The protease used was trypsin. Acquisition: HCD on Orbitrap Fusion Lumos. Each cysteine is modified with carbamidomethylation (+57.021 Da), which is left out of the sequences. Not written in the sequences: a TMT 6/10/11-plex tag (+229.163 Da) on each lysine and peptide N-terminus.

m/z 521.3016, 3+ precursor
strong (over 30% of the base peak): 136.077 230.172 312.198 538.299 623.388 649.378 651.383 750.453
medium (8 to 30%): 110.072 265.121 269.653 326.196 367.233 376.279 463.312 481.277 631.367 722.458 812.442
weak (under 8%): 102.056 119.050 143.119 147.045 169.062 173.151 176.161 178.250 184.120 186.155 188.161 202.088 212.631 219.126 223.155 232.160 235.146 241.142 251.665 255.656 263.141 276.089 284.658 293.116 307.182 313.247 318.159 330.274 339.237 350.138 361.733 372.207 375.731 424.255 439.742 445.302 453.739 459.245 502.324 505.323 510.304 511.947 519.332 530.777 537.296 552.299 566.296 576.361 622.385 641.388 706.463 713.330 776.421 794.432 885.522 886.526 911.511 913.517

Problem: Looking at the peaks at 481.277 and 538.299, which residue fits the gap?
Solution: The match is glycine (G): gap 57.022, residue mass 57.021.

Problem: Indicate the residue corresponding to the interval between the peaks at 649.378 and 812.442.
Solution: The residue matching the gap of 163.064 is tyrosine (Y), residue mass 163.063.

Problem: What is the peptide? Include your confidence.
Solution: HGGGLVYEGSK (confidence 99%)

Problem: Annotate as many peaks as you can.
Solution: 651.383: b5; 538.299: b4; 136.077: immonium Y; 623.388: a5; 750.453: b6; 649.378: y4; 230.172: intact tag; 376.279: y1; 812.442: y5; 269.653: b4(2+); 463.312: y2; 722.458: a6; 265.121: YE-CO internal; 367.233: b1; 631.367: y4-H2O; 326.196: b5(2+); 110.072: immonium H; 481.277: b3; 510.304: a4; 293.116: YE internal; 241.142: b3(2+); 235.146: VY-CO internal; 424.255: b2; 502.324: y3-H2O; 339.237: a1; 232.160: y2(2+); 102.056: immonium E; 913.517: b7; 375.731: b6(2+); 212.631: b2(2+); 885.522: a7; 263.141: VY internal; 794.432: y5-H2O; 445.302: y2-H2O; 911.511: y6; 350.138: YEG internal; 184.120: b1(2+); 223.155: y2-H2O(2+); 251.665: y3-H2O(2+)